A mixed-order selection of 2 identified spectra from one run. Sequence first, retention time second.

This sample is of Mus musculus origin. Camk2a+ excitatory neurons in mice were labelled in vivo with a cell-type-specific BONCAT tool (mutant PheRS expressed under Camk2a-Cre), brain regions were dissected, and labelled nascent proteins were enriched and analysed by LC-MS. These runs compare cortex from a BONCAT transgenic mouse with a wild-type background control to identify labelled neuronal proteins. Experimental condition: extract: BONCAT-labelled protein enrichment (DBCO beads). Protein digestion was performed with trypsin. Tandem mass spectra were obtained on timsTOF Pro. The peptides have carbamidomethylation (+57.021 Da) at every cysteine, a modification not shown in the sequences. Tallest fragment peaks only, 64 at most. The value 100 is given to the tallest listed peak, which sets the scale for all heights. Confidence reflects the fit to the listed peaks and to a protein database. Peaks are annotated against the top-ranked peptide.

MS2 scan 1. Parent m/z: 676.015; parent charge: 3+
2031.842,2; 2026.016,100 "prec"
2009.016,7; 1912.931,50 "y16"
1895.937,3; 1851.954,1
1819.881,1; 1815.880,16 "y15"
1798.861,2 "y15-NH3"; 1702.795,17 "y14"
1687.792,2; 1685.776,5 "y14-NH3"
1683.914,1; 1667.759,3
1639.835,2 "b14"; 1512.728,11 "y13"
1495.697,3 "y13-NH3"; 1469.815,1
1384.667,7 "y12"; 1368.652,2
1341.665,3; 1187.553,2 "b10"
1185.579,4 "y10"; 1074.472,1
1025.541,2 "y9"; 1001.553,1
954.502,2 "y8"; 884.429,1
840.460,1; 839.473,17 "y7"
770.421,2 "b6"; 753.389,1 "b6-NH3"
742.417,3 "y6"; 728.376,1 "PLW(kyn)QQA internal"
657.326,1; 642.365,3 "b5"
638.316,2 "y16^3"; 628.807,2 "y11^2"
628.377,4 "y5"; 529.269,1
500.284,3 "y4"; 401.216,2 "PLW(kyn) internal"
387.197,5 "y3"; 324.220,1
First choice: LPLW(kyn)QQACADPNKIPDR
Confidence: 90%
Recorded at 18.0 min

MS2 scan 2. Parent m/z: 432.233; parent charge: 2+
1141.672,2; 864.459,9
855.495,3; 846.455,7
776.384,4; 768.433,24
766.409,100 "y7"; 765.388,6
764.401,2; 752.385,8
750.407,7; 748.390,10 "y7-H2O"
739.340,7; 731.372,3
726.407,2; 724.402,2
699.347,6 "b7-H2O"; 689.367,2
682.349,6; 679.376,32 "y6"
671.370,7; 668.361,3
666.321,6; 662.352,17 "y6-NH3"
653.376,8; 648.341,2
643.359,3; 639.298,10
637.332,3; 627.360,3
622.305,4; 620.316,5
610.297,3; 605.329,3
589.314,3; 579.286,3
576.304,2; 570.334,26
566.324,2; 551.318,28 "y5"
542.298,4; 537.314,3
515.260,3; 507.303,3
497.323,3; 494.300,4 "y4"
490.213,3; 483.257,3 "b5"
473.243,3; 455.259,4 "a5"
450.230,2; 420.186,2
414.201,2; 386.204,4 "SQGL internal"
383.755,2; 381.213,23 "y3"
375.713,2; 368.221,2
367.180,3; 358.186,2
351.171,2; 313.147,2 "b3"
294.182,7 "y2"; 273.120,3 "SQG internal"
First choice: PSQGLSFK
Confidence: 99%
Recorded at 18.1 min